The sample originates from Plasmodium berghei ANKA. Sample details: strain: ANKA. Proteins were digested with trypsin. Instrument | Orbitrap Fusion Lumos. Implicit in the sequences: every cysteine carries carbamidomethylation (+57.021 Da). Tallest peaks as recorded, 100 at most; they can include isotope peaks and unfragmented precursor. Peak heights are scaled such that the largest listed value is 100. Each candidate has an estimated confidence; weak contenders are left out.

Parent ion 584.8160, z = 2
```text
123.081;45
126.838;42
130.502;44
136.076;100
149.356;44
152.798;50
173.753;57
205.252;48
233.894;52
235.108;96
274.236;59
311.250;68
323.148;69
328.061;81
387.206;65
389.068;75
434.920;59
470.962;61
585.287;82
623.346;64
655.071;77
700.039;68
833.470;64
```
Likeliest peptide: YATPISFEIK
Chance of being right: 90%
PTMs: none
Formula: C56H85N11O16
Bonds covered: 3 of 9
Protein's organism: Plasmodium berghei
Residues whose order the peaks leave open: Y1-A2, P4-I5, S6-K10
Ions assigned: 136.076: immonium Y | 235.108: b2 | 833.470: y7 | 623.346: y5